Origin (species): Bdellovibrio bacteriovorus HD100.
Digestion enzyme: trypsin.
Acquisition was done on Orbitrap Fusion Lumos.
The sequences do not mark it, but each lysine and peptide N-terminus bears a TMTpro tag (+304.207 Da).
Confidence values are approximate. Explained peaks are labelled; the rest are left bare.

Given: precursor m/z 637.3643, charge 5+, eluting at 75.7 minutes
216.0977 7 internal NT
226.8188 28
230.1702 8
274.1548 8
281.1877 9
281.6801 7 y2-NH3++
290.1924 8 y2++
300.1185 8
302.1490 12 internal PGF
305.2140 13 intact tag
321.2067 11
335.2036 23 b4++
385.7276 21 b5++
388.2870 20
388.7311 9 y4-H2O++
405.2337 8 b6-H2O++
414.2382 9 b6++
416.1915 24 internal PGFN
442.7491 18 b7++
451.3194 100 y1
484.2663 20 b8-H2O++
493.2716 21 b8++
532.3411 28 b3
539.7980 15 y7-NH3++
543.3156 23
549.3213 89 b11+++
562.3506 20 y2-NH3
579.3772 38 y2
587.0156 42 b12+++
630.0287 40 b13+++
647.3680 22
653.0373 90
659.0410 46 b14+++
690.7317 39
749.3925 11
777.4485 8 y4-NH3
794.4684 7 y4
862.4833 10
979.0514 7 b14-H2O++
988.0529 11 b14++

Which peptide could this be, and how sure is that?
GLGHTGGTLDKLESIPGFNTQK
Confidence in the match: high, 99%